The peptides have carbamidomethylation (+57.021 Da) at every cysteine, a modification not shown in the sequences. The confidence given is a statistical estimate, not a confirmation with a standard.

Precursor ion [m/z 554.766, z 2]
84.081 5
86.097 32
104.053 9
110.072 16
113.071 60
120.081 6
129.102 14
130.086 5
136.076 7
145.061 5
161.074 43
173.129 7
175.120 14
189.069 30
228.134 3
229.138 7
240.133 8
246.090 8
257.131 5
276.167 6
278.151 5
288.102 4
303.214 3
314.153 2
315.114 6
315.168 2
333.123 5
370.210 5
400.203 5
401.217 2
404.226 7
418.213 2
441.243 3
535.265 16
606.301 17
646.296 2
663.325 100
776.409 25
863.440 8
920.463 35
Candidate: GMGSLGAMQTR
Reliability: very strong
Other possibilities: n/a
Modifications: none
Calculated monoisotopic mass: 1107.5165 Da
Precursor neutral mass: 1107.517 Da
Fragment assignments:
84.081 5 unknown
86.097 32 Imm-L/I
104.053 9 Imm-M
110.072 16 unknown
113.071 60 unknown
120.081 6 unknown
129.102 14 unknown
130.086 5 unknown
136.076 7 unknown
145.061 5 int GS
161.074 43 a2
173.129 7 unknown
175.120 14 y1
189.069 30 b2
228.134 3 unknown
229.138 7 unknown
240.133 8 unknown
246.090 8 b3
257.131 5 unknown
276.167 6 y2
278.151 5 unknown
288.102 4 unknown
303.214 3 unknown
314.153 2 unknown
315.114 6 b4-H2O
315.168 2 int GSLG
333.123 5 b4
370.210 5 unknown
400.203 5 unknown
401.217 2 unknown
404.226 7 y3
418.213 2 unknown
441.243 3 unknown
535.265 16 y4
606.301 17 y5
646.296 2 y6-NH3
663.325 100 y6
776.409 25 y7
863.440 8 y8
920.463 35 y9

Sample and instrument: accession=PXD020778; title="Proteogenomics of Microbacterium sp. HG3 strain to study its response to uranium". Sampled organism(s): Microbacterium sp. Conditions of this sample: strain: HG3. The peptides result from digestion with trypsin. The mass spectrometer used for acquisition was Q Exactive HF.